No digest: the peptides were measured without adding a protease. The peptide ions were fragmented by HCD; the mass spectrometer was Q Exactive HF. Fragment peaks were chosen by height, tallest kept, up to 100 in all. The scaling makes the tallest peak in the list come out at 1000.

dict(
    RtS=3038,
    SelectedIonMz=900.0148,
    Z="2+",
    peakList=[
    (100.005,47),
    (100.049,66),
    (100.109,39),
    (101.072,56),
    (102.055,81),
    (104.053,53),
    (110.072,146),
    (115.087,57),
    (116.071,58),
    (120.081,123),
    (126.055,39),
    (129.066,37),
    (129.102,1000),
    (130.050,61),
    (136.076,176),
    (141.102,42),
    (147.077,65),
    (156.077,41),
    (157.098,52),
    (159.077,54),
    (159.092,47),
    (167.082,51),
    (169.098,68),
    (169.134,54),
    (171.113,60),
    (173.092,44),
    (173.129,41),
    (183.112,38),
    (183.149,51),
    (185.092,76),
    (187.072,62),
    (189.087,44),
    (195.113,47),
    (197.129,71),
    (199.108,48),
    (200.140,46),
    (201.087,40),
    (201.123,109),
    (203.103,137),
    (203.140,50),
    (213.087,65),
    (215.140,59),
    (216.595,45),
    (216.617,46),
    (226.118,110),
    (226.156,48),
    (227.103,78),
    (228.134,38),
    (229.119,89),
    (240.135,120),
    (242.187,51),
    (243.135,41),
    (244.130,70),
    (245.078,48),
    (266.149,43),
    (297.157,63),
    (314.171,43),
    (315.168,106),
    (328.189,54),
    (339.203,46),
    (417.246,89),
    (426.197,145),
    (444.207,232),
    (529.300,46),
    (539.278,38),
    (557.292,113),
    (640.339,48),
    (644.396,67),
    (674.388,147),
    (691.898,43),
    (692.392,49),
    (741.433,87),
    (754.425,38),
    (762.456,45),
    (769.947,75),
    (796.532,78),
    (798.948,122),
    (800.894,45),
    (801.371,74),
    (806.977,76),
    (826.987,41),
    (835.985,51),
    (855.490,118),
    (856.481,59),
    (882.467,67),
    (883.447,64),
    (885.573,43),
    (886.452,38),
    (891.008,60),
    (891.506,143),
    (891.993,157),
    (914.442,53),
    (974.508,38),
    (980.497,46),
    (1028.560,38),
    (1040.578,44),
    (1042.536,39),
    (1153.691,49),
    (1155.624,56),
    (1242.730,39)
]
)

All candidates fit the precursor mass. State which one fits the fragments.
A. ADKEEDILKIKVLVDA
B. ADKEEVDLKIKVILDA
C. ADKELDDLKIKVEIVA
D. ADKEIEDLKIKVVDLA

D (ADKEIEDLKIKVVDLA). Tally of matched b and y ions: 12 for A, 6 for B, 7 for C and 17 for D.

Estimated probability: 99%
Labelled peaks: 444.207: b4+ | 426.197: b4-H2O+ | 891.506: parent-NH3++ | 798.948: b14++ | 855.490: b15++ | 557.292: b5+ | 315.168: b3+ | 741.433: b13++ | 102.055: imm E | 806.977: y14++ | 801.371: b7+ | 644.396: y6+ | 297.157: b3-H2O+ | 187.072: b2+ | 891.008: parent-H2O++ | 1155.624: b10+ | 159.077: a2+ | 328.189: internal VDL | 914.442: b8+ | 203.140: y2+ | 529.300: a5+ | 314.171: internal VVD | 885.573: y8+ | 691.898: b12++ | 1042.536: b9+ | 1242.730: y11+ | 539.278: b5-H2O+ | 886.452: a8+